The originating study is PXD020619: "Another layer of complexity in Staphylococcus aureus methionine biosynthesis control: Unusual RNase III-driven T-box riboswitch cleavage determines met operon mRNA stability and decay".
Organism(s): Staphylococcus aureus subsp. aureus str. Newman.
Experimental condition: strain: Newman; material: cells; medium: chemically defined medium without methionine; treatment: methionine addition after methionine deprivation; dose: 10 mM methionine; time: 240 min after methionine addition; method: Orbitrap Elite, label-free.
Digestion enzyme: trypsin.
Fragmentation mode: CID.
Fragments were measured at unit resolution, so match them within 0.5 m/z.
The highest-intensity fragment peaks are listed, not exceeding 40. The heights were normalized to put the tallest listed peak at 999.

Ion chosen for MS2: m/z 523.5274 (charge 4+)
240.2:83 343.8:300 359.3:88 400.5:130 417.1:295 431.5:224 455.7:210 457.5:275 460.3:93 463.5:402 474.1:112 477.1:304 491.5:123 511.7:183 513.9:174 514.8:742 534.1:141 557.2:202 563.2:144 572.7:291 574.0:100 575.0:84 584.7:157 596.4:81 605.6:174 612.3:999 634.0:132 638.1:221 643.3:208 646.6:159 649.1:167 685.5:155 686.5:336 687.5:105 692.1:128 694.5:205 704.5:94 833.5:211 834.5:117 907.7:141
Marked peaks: 359.3 -> y3; 474.1 -> y4; 686.5 -> y6; 343.8 -> y6²⁺; 513.9 -> y9²⁺; 477.1 -> y12³⁺; 563.2 -> y14³⁺; 612.3 -> y15³⁺; 534.1 -> b4; 240.2 -> b2-H2O; 574.0 -> b9-H2O²⁺; 694.5 -> b11-H2O²⁺; 907.7 -> b15-H2O²⁺; 646.6 -> y11²⁺ or b10²⁺; 687.5 -> y6 isotope
Match: EKFEEHHQVKLPDDVLK
Estimated probability: 99%
Theoretical neutral mass: 2090.0797 Da; Mass error: +0.4 ppm; From protein: ATP-dependent Clp protease ATP-binding subunit ClpL (clpL, Q99R88); Residues whose order the peaks leave open: E1-K2, H6-Q8, V9-L11, P12-D13, V15-K17